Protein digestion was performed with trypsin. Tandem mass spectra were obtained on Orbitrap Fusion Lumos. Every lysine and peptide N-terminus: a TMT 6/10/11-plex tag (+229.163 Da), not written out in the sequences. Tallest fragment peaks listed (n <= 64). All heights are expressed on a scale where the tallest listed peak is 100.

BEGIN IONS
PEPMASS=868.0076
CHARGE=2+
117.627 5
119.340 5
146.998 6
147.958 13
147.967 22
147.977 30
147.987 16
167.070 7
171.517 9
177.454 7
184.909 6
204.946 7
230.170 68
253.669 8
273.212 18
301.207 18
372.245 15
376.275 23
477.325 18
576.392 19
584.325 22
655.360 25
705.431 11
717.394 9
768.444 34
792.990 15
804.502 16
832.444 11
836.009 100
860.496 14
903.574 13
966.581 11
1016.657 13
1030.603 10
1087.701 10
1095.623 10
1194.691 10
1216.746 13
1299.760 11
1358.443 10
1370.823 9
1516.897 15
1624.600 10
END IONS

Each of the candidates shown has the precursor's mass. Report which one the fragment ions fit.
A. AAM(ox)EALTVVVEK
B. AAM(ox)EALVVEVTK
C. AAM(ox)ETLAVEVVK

The answer is B, AAM(ox)EALVVEVTK. The b and y ions that match come to 8 for A, 12 for B and 5 for C.

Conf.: 0.99
Fragment assignments: 230.170 [tag ion], 273.212 [a1], 301.207 [b1], 372.245 [b2], 376.275 [y1], 477.325 [y2], 576.392 [y3], 584.325 [b4-64], 655.360 [b5-64], 705.431 [y4], 768.444 [b6-64], 804.502 [y5], 832.444 [b6], 836.009 [parent-64^2+], 903.574 [y6], 966.581 [b8-64], 1016.657 [y7], 1087.701 [y8], 1095.623 [b9-64], 1194.691 [b10-64], 1216.746 [y9]